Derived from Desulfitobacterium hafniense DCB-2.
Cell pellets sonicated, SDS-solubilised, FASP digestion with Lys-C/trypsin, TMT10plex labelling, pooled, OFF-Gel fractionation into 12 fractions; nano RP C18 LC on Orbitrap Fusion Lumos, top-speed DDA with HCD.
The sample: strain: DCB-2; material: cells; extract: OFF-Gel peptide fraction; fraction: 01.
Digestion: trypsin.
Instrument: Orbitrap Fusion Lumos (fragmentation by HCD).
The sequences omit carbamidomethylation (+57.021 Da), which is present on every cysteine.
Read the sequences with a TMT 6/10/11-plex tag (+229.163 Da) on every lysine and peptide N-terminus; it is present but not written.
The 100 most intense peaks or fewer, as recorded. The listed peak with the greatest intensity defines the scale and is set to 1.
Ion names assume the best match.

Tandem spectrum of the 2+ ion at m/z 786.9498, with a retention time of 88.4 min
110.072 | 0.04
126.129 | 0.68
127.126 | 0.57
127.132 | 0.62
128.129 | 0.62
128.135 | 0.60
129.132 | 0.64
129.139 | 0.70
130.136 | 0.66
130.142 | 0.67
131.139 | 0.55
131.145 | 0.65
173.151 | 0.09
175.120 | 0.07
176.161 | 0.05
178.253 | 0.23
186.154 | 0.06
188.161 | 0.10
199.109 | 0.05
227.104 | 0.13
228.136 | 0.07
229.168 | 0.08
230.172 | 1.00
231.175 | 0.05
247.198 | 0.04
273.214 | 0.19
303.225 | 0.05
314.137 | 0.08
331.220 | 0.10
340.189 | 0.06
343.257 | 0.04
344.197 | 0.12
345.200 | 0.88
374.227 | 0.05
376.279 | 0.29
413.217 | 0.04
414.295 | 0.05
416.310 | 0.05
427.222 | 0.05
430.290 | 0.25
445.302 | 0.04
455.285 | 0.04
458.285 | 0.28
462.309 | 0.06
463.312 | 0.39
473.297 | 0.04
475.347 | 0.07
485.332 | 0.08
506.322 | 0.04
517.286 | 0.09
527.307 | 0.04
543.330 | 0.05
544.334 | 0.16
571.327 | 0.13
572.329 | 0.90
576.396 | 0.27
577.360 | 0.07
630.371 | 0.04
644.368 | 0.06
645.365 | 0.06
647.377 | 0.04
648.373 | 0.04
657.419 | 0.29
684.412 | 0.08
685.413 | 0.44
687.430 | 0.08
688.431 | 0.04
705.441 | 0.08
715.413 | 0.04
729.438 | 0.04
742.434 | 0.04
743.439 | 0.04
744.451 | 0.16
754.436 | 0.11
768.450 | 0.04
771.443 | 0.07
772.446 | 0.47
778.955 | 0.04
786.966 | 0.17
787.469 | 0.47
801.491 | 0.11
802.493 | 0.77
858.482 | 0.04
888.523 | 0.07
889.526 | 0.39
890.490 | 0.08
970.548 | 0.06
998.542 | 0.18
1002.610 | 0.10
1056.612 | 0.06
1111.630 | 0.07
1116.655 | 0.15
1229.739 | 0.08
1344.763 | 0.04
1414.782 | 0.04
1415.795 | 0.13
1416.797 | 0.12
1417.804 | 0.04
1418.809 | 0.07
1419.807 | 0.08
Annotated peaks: 175.120: y1 +R; 543.330: y5; 715.413: y7 +AT; 1056.612: y10 +LVE; 331.220: b1 +T; 517.286: b3 +AD; 630.371: b4 +L; 729.438: b5 +V; 858.482: b6 +E; 413.217: y4-NH3; 303.225: a1; 230.172: intact tag; 126.129: reporter; 127.126: reporter; 127.132: reporter; 128.129: reporter; 128.135: reporter; 129.132: reporter; 129.139: reporter; 130.136: reporter; 130.142: reporter; 131.139: reporter; 131.145: reporter; 231.175: intact tag 13C
Leading candidate: TADLVEATLGPTR (0.75)
Measured neutral mass: 1571.885 Da